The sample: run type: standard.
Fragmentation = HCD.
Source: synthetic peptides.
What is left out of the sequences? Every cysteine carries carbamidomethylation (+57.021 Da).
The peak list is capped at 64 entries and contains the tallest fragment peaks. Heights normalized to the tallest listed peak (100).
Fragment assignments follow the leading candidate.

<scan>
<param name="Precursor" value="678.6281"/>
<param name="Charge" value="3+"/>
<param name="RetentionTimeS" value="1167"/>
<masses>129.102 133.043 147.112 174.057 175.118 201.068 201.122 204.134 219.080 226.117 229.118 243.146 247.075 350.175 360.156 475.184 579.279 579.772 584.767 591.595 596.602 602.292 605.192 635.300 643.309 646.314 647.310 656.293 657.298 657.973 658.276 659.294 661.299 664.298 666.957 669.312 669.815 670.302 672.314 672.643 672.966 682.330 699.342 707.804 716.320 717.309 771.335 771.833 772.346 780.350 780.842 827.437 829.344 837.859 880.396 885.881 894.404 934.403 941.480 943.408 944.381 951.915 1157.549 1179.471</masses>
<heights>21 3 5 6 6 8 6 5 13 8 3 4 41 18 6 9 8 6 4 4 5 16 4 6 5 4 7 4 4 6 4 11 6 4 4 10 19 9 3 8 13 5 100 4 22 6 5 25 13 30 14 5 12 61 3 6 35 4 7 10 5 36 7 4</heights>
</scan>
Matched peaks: 175.118 is y1 +R, 602.292 is y5, 699.342 is y6 +P, 350.175 is y6 2+, 827.437 is y7 +K, 941.480 is y8 +N, 1157.549 is y10 +SE, 579.279 is y10 2+, 659.294 is y11 2+ +C, 716.320 is y12 2+ +N, 780.350 is y13 2+ +Q, 837.859 is y14 2+ +D, 894.404 is y15 2+ +L, 596.602 is y15 3+, 951.915 is y16 2+ +D, 247.075 is b2 +MD, 360.156 is b3 +L, 475.184 is b4 +D, 771.335 is y13-H2O 2+, 771.833 is y13-NH3 2+, 829.344 is y14-NH3 2+, 885.881 is y15-NH3 2+, 943.408 is y16-NH3 2+, 219.080 is a2, 201.122 is int(DL-CO), 229.118 is int(DL), 243.146 is int(NK), 133.043 is immonium C(cam)
Assignment: MDLDQNCSENKPPSNER
Match confidence: 0.99
Elemental formula: C79H128N26O33S2
Calculated mass: 2032.8579 Da
Backbone bonds with an ion: 12 of 16
Order not fixed by the main ion series: S8-E9, P13-E16